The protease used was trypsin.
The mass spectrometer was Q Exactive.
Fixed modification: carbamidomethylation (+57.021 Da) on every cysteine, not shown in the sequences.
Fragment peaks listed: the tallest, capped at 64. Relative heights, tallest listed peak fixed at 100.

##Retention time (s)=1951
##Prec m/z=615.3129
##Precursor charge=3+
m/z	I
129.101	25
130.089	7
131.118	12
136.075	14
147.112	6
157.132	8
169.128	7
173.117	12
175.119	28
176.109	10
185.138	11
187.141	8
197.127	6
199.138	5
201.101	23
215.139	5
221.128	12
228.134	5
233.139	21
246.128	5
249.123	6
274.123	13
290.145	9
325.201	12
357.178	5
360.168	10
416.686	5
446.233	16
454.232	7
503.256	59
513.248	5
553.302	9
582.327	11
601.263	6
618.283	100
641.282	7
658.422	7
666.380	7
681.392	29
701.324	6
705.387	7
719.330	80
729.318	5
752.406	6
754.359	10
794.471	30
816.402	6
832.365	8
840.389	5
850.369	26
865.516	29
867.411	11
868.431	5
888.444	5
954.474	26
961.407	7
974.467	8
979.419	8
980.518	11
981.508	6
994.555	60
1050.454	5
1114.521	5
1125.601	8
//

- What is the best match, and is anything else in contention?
  KPVQEVLAEMTN[Deamidated]GGVDR
Certainty: 99%
Other possibilities: n/a

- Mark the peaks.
  175.119 is y1, 197.127 is internal-PV, 228.134 is internal-VQ, 290.145 is y2, 357.178 is internal-VQE, 360.168 is y7^2, 416.686 is y8-H2O^2, 446.233 is y4, 454.232 is internal-PVQE, 503.256 is y5, 582.327 is b5, 601.263 is y6-NH3, 618.283 is y6, 666.380 is internal-PVQEVL, 681.392 is b6, 701.324 is y7-H2O, 719.330 is y7, 794.471 is b7, 832.365 is y8-H2O, 850.369 is y8, 865.516 is b8, 961.407 is y9-H2O, 979.419 is y9, 994.555 is b9, 1050.454 is y10, 1125.601 is b10

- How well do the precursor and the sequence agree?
  The error is +1.3 ppm relative to the theoretical m/z of 615.3121.

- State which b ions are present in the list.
  b5, b6, b7, b8, b9 and b10.

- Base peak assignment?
  m/z 618.283 = y6; the last 6 residues (NGGVDR), charge 1+.